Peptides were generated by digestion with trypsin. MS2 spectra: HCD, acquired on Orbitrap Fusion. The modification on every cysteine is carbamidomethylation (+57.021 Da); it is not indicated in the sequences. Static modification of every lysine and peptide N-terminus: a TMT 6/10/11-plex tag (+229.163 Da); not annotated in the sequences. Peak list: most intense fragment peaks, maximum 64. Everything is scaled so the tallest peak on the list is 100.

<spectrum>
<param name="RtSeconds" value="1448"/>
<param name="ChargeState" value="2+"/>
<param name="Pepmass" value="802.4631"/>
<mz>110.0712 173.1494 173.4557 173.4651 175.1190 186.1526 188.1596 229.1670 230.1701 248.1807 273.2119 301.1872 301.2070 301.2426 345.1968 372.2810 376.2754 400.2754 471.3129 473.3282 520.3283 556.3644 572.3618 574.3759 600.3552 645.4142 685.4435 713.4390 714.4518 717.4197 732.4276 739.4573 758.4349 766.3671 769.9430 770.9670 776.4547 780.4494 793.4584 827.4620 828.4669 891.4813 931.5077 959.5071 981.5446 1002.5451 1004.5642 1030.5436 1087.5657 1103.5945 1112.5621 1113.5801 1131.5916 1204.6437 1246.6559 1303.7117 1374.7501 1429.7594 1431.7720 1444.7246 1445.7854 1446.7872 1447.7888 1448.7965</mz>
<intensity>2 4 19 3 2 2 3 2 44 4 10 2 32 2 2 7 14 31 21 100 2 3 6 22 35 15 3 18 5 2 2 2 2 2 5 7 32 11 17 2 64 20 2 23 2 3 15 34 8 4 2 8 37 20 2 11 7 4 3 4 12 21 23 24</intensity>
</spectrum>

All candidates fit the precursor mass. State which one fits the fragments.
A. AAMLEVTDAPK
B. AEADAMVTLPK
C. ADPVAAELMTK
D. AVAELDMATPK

AVAELDMATPK, listed as D. Compare the matched b and y ions: 5 for A, 5 for B, 3 for C and 18 for D.

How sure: very high
Explained peaks:
230.1701 whole tag
273.2119 a1
301.2070 b1
372.2810 a2
376.2754 y1
400.2754 b2
471.3129 b3
473.3282 y2
556.3644 y3-H2O
572.3618 a4
574.3759 y3
600.3552 b4
645.4142 y4
685.4435 a5
713.4390 b5
776.4547 y5
793.4584 p-H2O++
828.4669 b6
891.4813 y6
931.5077 a7
959.5071 b7
1002.5451 a8
1004.5642 y7
1030.5436 b8
1103.5945 a9
1113.5801 b9-H2O
1131.5916 b9
1204.6437 y9
1303.7117 y10